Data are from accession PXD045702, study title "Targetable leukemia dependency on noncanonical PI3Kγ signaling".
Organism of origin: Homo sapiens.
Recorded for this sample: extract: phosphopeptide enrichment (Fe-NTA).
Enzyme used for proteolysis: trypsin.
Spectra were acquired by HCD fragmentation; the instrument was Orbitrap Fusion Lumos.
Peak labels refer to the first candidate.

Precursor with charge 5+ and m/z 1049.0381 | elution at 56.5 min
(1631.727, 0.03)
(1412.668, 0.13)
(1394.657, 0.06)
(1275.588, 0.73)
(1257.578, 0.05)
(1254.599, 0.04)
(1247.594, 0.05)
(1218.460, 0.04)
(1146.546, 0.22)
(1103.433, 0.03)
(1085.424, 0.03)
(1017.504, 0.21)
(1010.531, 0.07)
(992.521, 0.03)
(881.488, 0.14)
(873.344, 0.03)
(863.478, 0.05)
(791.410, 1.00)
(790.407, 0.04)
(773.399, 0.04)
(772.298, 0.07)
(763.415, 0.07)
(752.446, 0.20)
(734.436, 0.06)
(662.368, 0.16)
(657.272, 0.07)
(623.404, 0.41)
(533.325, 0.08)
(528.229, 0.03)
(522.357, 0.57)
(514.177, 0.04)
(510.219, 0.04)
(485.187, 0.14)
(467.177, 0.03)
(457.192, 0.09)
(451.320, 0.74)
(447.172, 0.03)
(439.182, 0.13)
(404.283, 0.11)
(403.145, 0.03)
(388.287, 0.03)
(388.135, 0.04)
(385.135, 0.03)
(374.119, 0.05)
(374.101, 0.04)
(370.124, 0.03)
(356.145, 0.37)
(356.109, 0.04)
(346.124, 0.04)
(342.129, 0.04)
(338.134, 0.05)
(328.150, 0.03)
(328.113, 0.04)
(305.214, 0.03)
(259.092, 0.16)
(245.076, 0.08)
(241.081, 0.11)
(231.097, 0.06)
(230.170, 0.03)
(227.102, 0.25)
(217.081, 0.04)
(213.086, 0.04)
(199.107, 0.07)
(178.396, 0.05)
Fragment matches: y1 +K[+304.2071] at 451.32; y2 +A at 522.36; y3 +T at 623.40; y4 +E at 752.45; y5 +E at 881.49; y6 +E at 1010.53; y8 +DE at 1254.60; y10 +GT at 1412.67; b1 +[+304.2071]-V at 404.28; b2 +E at 533.33; b3 +E at 662.37; b4 +E at 791.41; b6 +PE at 1017.50; b7 +E at 1146.55; b8 +E at 1275.59; y4-18 at 734.44; y5-18 at 863.48; y6-18 at 992.52; y10-18 at 1394.66; b4-18 at 773.40; b8-18 at 1257.58; a4 at 763.42; a8 at 1247.59; int. EP-28 at 199.11; int. ET-18 at 213.09; int. DT at 217.08; int. EP at 227.10; int. ET at 231.10; int. EE-18 at 241.08; int. ED at 245.08; int. EE at 259.09; int. EDT-18 at 328.11; int. EEP-18 at 338.13; int. EDT at 346.12; int. EDE-18 at 356.11; int. EEP at 356.15; int. EEE-18 at 370.12; int. EDE at 374.12; int. EEE at 388.14; int. GTDE at 403.15; int. EDTT at 447.17; int. PEET at 457.19; int. EEEP at 485.19; int. PEETA at 528.23; int. PEETAE at 657.27; whole tag at 305.21
Assignment: [+304.2071]-VEEEPEEEPEETAEDTTEDTEQDEDEEM[+15.9949]DVGTDEEEETAK[+304.2071]
Estimated probability: 90%
Also possible: none found
Theoretical neutral mass: 5240.1662 Da
Precursor mass error: -2.3 ppm
Backbone bonds with an ion: 15 of 39
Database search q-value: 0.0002
Organism: Homo sapiens
Order not shown by the fragments: P5-E6, P9-V30, G31-T32, D33-E34